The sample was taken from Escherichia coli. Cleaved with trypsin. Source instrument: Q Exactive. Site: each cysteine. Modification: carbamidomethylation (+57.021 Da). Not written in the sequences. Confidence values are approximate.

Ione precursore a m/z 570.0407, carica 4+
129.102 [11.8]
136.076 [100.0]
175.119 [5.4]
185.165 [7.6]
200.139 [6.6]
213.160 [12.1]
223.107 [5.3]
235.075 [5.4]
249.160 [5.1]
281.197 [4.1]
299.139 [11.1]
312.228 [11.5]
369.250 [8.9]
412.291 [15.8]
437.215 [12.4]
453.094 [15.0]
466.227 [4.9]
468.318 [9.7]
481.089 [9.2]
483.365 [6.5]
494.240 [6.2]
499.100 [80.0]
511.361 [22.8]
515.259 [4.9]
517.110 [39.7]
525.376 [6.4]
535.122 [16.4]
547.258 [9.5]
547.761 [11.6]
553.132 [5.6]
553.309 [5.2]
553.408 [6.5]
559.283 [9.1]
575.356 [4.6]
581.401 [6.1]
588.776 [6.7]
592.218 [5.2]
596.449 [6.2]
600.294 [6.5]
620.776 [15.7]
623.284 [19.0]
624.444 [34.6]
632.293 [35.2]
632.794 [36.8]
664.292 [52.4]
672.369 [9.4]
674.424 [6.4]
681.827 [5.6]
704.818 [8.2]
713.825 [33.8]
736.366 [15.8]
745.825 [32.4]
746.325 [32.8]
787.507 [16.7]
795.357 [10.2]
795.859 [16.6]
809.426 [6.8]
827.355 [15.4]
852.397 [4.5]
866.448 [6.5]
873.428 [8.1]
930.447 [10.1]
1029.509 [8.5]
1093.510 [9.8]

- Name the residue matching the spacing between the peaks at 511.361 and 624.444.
  With a residue mass of 113.084, leucine or isoleucine (L/I) matches the gap of 113.083.

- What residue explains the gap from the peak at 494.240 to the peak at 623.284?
  Taking the difference yields 129.044, in agreement with glutamate (E), residue mass 129.043.

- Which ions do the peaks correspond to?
  y1 +R 175.119, y4 +TM(+15.99)A 494.240, y5 +E 623.284, y6 +I 736.366, y7 +H 873.428, y7++ 437.215, y8 +G 930.447, y9 +Y 1093.510, y9++ 547.258, y10++ +M(+15.99) 620.776, y11++ +S 664.292, y12++ +Y 745.825, y13++ +Y 827.355, b2 +AK 200.139, b4 +VL 412.291, b5 +V 511.361, b6 +L 624.444, b7 +Y 787.507, y5-CH4SO 559.283, y6-CH4SO 672.369, y7-CH4SO 809.426, y8-CH4SO 866.448, y9-CH4SO 1029.509, y9-CH4SO++ 515.259, y10-CH4SO++ 588.776, y11-CH4SO++ 632.293, y12-CH4SO++ 713.825, y13-CH4SO++ 795.357, b3-H2O 281.197, a5 483.365, a6 596.449, internal-VL-CO 185.165, internal-VL 213.160, internal-SM(+15.99) 235.075, internal-VLV 312.228, immonium Y 136.076, y9++ isotope 547.761, y11-CH4SO++ isotope 632.794, y12++ isotope 746.325, y13-CH4SO++ isotope 795.859

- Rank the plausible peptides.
  AKVLVLYYSM(+15.99)YGHIETM(+15.99)AR (confidence 0.99)